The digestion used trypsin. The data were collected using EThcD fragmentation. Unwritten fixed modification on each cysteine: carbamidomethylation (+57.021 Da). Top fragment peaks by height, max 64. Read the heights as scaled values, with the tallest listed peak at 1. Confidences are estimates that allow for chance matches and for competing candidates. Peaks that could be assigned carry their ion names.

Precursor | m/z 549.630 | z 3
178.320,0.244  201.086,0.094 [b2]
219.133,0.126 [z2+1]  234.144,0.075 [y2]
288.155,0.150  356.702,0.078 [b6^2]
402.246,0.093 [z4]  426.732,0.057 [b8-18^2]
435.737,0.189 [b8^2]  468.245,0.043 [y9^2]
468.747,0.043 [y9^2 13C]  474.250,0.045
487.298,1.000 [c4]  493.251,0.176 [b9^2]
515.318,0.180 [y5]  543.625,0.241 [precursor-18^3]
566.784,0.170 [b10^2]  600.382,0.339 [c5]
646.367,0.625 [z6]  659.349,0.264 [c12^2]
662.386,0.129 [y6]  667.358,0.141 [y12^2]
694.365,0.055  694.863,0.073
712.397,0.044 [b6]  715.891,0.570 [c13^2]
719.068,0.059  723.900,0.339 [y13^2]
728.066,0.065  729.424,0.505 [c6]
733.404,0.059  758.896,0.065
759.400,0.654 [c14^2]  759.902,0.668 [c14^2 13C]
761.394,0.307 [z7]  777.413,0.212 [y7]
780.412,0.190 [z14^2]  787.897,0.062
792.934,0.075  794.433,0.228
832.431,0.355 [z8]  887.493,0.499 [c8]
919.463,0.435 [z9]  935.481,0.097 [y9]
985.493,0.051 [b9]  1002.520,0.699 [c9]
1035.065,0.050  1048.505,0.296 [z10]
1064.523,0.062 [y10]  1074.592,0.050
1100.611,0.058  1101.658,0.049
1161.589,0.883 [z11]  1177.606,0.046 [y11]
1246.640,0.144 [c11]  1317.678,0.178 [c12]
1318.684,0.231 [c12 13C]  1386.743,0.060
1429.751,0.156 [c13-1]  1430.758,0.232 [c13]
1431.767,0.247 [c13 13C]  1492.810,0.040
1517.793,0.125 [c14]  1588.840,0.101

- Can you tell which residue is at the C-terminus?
  K = lysine.

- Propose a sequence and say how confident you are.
  AELRLESADFPALSK, 99%

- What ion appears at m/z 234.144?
  m/z 234.144 is due to y2, that is, the last 2 residues (SK), charge 1+.